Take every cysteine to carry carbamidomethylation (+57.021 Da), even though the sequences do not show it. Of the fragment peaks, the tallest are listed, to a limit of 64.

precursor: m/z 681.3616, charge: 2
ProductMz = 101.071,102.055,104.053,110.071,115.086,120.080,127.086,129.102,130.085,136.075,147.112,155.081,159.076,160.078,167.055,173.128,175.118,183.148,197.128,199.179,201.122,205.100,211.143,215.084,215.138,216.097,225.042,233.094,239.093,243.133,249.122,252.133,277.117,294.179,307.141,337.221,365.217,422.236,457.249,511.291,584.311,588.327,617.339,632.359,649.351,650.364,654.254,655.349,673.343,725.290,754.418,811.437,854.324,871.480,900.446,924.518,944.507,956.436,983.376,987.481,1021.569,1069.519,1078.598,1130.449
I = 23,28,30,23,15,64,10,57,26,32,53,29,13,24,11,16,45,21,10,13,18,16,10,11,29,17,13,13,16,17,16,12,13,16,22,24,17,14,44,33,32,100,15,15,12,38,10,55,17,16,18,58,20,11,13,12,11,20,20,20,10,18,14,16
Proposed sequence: GEPGPLGVAGPTGPR
Conf.: 99%
Monoisotopic mass: 1360.7099 Da; Precursor mass error: -0.9 ppm; Share of listed intensity explained: 31%; Cleavages seen: 9 of 14; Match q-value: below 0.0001; Protein's organism: Sparus aurata; Residues whose order the peaks leave open: G1-E2, G10-P14
Annotation: {"588.33": "y13++", "811.44": "y9", "655.35": "y7", "175.12": "y1", "511.29": "y11++", "584.31": "y6", "102.06": "imm E", "754.42": "y8", "365.22": "internal PGPL", "422.24": "internal PGPLG", "1078.60": "y12", "159.08": "a2", "924.52": "y10", "252.13": "internal PGP", "1021.57": "y11"}
Looks chimeric with: MTFEEASMECK [z=2] - y1 147.11, b2 233.09, y2 307.14, y5 654.25, y6 725.29, y8 983.38, y9 1130.45

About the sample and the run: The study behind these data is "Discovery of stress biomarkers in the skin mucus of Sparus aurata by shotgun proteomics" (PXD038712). The specimen is from Sparus aurata. Sample details: material: skin mucus; treatment: hypoxia. Enzymatic digestion was performed using trypsin. Spectrometer: Q Exactive.